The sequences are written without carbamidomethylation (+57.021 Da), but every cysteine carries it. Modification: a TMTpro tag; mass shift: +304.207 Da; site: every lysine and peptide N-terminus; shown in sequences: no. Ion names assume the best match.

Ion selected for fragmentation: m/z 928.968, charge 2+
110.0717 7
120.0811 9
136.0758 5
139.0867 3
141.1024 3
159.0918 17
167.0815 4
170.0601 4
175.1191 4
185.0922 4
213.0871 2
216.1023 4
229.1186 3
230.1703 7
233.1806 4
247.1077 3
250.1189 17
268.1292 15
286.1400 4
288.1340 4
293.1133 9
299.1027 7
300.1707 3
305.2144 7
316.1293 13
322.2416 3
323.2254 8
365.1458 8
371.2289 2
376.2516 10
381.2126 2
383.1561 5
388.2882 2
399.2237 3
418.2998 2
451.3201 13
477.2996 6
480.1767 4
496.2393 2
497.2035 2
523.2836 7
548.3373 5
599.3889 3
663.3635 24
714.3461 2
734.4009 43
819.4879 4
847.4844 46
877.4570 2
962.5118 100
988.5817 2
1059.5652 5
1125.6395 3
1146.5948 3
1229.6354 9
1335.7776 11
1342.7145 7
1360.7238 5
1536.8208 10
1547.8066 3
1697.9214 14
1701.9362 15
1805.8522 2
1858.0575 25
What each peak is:
497.2035  y3 +WEY
376.2516  b1 +A
477.2996  b2 +T
548.3373  b3 +A
663.3635  b4 +D
734.4009  b5 +A
847.4844  b6 +I
962.5118  b7 +D
1059.5652  b8 +P
1146.5948  b9 +S
1360.7238  b11 +TL
293.1133  y2-H2O
1229.6354  b10-H2O
1342.7145  b11-H2O
819.4879  a6
167.0815  int(PS-H2O)
185.0922  int(PS)
213.0871  int(DP)
229.1186  int(ID)
268.1292  int(PST-H2O)
286.1400  int(PST)
288.1340  int(WE-CO)
300.1707  int(LW)
316.1293  int(WE)
399.2237  int(PSTL)
714.3461  int(PSTLWE)
136.0758  imm(Y)
159.0918  imm(W)
305.2144  tag ion
First choice: ATADAIDPSTLWEY [0.99]
Modifications: only the fixed ones
Theoretical neutral mass: 1855.9164 Da
Bonds covered: 10 of 13
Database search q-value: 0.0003
Organism: Python bivittatus
Order not fixed by the main ion series: T10-L11, W12-Y14

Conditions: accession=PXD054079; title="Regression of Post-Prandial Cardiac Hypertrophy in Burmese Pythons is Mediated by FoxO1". The sample analysed here came from Python bivittatus. Recorded for this sample: material: heart ventricle tissue; mixed: pooled feeding timepoints (TMT multiplex). The digesting enzyme was trypsin. Run on Q Exactive HF-X. Peaks come from MaxQuant's processed lists, in which most multiply charged fragments are given as 1+.